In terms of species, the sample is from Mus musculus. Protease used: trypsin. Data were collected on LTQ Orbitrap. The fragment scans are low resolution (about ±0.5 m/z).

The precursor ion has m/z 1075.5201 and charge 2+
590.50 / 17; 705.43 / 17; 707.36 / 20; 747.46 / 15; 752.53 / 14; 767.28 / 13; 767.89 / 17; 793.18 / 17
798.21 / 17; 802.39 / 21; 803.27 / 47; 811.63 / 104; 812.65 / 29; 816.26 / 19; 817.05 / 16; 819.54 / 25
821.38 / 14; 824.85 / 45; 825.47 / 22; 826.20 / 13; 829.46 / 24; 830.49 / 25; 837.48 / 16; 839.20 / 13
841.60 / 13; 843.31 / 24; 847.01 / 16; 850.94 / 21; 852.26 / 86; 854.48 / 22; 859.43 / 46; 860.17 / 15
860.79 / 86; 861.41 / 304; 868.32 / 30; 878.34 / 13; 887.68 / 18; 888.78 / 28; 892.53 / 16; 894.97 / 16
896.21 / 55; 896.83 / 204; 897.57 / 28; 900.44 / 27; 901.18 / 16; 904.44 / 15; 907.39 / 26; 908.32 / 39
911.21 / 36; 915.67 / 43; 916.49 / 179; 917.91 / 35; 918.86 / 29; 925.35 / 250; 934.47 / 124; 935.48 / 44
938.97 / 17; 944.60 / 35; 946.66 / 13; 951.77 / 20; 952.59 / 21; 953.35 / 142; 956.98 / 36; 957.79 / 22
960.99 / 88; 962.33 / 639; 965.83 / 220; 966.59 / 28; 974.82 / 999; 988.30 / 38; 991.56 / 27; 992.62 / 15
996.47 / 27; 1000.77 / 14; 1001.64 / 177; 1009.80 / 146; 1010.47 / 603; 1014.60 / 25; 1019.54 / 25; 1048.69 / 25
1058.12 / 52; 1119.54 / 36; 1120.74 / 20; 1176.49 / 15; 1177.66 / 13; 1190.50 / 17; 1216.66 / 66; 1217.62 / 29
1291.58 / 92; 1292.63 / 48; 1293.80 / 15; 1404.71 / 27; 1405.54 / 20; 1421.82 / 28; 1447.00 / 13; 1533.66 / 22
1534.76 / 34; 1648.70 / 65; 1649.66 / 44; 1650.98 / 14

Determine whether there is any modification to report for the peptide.
Negative.

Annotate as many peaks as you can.
859.43 -> y8, 1216.66 -> y13, 962.33 -> y19++, 819.54 -> b7, 934.47 -> b8, 991.56 -> b9, 1119.54 -> b11, 1291.58 -> b13, 1404.71 -> b14, 1533.66 -> b15, 1648.70 -> b16, 974.82 -> b19++, 802.39 -> b7-NH3, 916.49 -> b8-H2O, 935.48 -> b8 iso1, 992.62 -> b9 iso1, 1217.62 -> y13 iso1, 1292.63 -> b13 iso1, 1405.54 -> b14 iso1, 1649.66 -> b16 iso1

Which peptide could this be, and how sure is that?
LNPHKDNDGGAGDLEDSLVAL (prob. 99%)

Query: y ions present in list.
y8, y13 and y19.

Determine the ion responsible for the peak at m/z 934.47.
The peak at m/z 934.47 is b8: the first 8 residues (LNPHKDND), charge 1+.

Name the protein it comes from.
Protein phosphatase 1B (Ppm1b, P36993), residues 370 to 390.

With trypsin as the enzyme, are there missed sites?
Cleavage did not occur after K5; the total is 1.